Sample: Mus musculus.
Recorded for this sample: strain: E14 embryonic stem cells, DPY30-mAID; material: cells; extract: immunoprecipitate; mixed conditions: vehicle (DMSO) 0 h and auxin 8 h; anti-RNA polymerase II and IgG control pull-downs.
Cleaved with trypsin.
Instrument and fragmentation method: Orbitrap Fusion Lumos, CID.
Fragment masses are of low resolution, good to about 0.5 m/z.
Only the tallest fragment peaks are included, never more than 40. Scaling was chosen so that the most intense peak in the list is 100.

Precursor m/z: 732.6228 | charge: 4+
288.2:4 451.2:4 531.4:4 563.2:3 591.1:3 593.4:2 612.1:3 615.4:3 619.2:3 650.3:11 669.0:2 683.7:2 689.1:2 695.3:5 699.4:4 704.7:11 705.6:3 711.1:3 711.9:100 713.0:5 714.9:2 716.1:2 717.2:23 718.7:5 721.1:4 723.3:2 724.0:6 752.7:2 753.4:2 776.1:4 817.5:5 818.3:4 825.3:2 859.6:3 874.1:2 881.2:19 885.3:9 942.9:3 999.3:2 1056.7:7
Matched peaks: 288.2 y2 +IR; 874.1 y15^2+; 704.7 y18^3+ +NLD(+21.98); 711.1 b11^2+
Peptide matches:
- (+304.21)-SVQVVNLDPAAEHFNYPVM(+15.99)ADIR, carrying a sodium ion in place of a proton (+21.982 Da) at an undetermined site [40%]
Observed mass: 2926.462 Da